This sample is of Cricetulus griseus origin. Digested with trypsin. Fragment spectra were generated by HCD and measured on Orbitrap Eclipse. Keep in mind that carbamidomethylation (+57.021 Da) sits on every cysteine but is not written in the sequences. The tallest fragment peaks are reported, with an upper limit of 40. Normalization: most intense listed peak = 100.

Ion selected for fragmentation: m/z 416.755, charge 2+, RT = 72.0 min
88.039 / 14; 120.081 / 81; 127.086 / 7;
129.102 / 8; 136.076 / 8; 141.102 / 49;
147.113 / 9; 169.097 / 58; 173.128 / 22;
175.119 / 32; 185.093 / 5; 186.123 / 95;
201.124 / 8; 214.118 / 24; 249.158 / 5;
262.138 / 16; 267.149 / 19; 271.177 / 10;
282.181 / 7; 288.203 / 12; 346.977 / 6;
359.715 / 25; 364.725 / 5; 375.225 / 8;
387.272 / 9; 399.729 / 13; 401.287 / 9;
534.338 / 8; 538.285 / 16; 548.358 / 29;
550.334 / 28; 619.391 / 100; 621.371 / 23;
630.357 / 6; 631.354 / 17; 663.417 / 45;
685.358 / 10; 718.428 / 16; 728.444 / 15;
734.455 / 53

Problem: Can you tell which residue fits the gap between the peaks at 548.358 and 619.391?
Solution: The separation is 71.033, consistent with alanine (A) at residue mass 71.037.

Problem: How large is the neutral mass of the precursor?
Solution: By the relation M = (m/z − 1.00728) × 2, M is 831.495 Da.

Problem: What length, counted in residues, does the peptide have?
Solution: Its length is 7 residues.

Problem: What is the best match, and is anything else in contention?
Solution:
  NVAFILR (prob. 99%)

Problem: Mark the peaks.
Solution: F immonium 120.081 | y1 175.119 | a2 186.123 | b2 214.118 | b3-H2O 267.149 | y2-NH3 271.177 | y2 288.203 | y3 401.287 | y4 548.358 | y5 619.391

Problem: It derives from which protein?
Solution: Beta-glucuronidase (Gusb, A0A9J7G0H5), residues 641 to 647 (shared; other genes: 1).

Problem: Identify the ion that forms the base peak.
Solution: The peak at m/z 619.391 is assigned to y5, which represents the last 5 residues (AFILR), charge 1+.

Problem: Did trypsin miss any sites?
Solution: Missed cleavages: none.

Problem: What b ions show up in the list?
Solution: b2.